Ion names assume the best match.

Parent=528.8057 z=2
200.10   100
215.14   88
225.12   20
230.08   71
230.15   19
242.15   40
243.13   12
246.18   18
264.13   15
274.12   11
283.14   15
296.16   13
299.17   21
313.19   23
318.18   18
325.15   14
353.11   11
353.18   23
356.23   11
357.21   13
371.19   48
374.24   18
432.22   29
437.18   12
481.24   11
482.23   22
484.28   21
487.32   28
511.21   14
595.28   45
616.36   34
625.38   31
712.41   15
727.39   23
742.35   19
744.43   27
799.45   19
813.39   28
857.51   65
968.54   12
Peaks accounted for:
| m/z | ion |
|---|---|
| 200.10 | b2 |
| 857.51 | y7 |
| 371.19 | internal LQE |
| 616.36 | y5 |
| 487.32 | y4 |
| 744.43 | y6 |
| 313.19 | b3 |
| 353.18 | internal LQE-H2O |
| 727.39 | y6-NH3 |
| 484.28 | y8-H2O^2+ |
| 374.24 | y3 |
| 246.18 | y2 |
| 357.21 | y3-NH3 |
| 296.16 | b3-NH3 |
| 968.54 | y8-NH3 |
| 356.23 | y3-H2O |
First choice: AQLQELQVK
Est. probability: 0.99
Monoisotopic mass: 1055.5975 Da
Explained intensity: 44%
Bonds covered: 6 of 8
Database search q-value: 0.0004
Precursor neutral mass: 1055.597 Da
Residues whose order the peaks leave open: A1-Q2, V8-K9

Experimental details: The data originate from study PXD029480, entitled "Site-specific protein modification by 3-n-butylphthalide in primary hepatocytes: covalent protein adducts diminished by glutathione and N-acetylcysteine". Species sampled: Rattus norvegicus. Primary rat hepatocyte proteins digested and analysed by LC-MS/MS on a Q Exactive HF-X to identify 3-OH-NBP-modified Cys, Lys and Ser sites. The digest was prepared with trypsin. Acquisition was done on Q Exactive HF-X.